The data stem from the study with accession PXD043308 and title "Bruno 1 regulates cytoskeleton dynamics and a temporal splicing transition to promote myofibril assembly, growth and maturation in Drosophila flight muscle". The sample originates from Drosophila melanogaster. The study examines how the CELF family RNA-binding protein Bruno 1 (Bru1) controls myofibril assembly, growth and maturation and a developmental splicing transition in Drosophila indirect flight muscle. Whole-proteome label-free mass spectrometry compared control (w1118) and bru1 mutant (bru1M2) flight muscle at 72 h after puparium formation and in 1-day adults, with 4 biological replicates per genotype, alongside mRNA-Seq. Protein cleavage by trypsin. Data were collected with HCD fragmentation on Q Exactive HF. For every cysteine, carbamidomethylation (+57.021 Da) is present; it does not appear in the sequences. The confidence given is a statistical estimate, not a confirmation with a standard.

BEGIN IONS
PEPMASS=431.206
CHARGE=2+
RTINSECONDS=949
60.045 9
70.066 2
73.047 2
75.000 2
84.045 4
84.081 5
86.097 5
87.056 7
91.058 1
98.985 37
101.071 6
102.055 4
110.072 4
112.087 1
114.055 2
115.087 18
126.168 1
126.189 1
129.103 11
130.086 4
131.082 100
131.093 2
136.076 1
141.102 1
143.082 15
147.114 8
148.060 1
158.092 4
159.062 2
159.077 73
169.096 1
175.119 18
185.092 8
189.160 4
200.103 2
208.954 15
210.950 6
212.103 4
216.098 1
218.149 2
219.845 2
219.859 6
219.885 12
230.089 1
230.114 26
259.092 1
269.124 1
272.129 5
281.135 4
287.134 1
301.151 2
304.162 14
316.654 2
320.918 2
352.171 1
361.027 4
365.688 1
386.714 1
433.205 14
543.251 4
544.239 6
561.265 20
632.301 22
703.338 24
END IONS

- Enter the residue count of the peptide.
  8 residues long.

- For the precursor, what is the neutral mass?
  860.397 Da, from (m/z − 1.00728) × 2.

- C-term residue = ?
  Arginine (R).

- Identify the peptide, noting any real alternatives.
  1) SAAAQEER (0.99)

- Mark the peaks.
  175.119 (y1) | 304.162 (y2) | 433.205 (y3) | 561.265 (y4) | 281.135 (y4++) | 632.301 (y5) | 316.654 (y5++) | 703.338 (y6) | 352.171 (y6++) | 159.077 (b2) | 230.114 (b3) | 301.151 (b4) | 158.092 (y1-NH3) | 287.134 (y2-NH3) | 543.251 (y4-H2O) | 544.239 (y4-NH3) | 272.129 (y4-H2O++) | 212.103 (b3-H2O) | 60.045 (a1) | 131.082 (a2) | 115.087 (internal AA-CO) | 143.082 (internal AA) | 200.103 (internal AQ) | 259.092 (internal EE) | 84.045 (immonium E-H2O) | 101.071 (immonium Q) | 102.055 (immonium E) | 112.087 (immonium R-NH3)

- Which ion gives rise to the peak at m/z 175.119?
  The m/z 175.119 peak is y1, meaning the last residue (R), charge 1+.

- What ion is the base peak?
  m/z 131.082 is labelled a2, which refers to the first 2 residues (SA), charge 1+, minus CO.